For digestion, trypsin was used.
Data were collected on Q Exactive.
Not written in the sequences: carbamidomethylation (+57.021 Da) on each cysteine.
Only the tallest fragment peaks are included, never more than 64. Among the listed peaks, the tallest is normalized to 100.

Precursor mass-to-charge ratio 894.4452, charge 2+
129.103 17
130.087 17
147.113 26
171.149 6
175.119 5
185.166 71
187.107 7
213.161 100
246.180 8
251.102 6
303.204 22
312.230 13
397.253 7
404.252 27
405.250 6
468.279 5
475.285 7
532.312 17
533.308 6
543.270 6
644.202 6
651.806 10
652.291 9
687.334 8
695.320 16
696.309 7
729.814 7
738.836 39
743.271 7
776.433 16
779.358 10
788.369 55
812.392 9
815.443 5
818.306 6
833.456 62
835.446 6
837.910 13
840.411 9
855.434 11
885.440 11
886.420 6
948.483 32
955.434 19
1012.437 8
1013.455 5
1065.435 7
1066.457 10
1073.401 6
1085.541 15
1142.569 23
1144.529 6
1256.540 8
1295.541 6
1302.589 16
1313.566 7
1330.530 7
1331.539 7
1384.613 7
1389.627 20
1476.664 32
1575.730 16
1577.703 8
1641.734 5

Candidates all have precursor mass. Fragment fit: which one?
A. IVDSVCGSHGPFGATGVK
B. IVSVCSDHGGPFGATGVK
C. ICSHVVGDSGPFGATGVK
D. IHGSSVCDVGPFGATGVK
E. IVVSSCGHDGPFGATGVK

Answer: E

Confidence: 99%
Ion assignments: y1-H2O = 129.10; y1-NH3 = 130.09; y1 = 147.11; a2 = 185.17; internal-VS = 187.11; b2 = 213.16; y2 = 246.18; y3 = 303.20; b3 = 312.23; y4 = 404.25; b5-H2O = 468.28; y5 = 475.29; y6 = 532.31; y11^2 = 543.27; y13^2 = 651.81; y14^2 = 695.32; y15^2 = 738.84; y8 = 776.43; y16-H2O^2 = 779.36; y16^2 = 788.37; b17-H2O^2 = 812.39; y9-H2O = 815.44; y9 = 833.46; y17^2 = 837.91; b8 = 840.41; precursor-H2O^2 = 885.44; y10 = 948.48; b9 = 955.43; y11 = 1085.54; y12 = 1142.57; y13 = 1302.59; y14 = 1389.63; y15 = 1476.66; y16 = 1575.73